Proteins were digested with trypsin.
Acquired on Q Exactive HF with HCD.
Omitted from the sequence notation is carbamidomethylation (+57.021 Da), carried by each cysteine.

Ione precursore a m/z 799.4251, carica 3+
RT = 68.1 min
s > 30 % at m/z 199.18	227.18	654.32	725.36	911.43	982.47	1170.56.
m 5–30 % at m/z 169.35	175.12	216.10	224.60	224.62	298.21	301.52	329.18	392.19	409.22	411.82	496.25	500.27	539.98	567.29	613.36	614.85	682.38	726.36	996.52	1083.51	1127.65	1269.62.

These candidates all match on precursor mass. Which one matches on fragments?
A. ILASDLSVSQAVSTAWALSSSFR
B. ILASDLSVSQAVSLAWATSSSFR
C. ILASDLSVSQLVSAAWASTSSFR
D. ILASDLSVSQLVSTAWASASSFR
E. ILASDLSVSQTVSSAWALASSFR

Candidate D, ILASDLSVSQLVSTAWASASSFR. b and y ions matched: 7 for A, 7 for B, 11 for C, 16 for D and 8 for E.

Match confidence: 0.99
Explained peaks: y1 = 175.12 | a2 = 199.18 | int(SQ) = 216.10 | b2 = 227.18 | b3 = 298.21 | int(SQL) = 329.18 | y3-NH3 = 392.19 | y3 = 409.22 | y4 = 496.25 | b5 = 500.27 | y5 = 567.29 | b6 = 613.36 | y6 = 654.32 | b7-H2O = 682.38 | y7 = 725.36 | y8 = 911.43 | y9 = 982.47 | b10-H2O = 996.52 | y10 = 1083.51 | b11 = 1127.65 | y11 = 1170.56 | y12 = 1269.62